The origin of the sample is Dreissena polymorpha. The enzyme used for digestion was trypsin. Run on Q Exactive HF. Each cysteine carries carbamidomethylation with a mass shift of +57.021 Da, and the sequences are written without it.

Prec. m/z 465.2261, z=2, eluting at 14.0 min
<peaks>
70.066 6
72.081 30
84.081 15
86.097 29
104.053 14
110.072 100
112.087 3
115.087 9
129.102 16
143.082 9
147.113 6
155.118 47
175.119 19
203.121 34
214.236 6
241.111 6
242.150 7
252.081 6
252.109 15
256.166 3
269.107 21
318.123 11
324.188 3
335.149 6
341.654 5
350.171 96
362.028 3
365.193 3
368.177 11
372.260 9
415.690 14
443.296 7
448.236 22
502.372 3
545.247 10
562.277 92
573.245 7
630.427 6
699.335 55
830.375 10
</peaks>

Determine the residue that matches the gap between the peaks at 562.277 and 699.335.
Subtraction gives 137.058, which matches the residue mass of histidine (H) (137.059).

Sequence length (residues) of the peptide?
Residues: 7.

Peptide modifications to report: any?
No reportable modification.

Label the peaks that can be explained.
72.081	imm(V)
86.097	imm(L/I)
104.053	imm(M)
110.072	imm(H)
112.087	imm(R-NH3)
175.119	y1+
203.121	a2+
241.111	MH-CO internal
252.109	HN internal
269.107	MH internal
318.123	y2-NH3+
335.149	y2+
341.654	y5-NH3++
350.171	y5++
365.193	HNI internal
368.177	b3+
415.690	y6++
448.236	y3+
545.247	y4-NH3+
562.277	y4+
699.335	y5+
830.375	y6+

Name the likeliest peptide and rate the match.
VMHNICR, probability 99%

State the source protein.
Pyruvate kinase (DPMN_181123, A0A9D4I507), residues 429 to 435.

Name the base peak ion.
Assignment for m/z 110.072: imm(H), i.e. the immonium ion of histidine.

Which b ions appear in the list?
b3.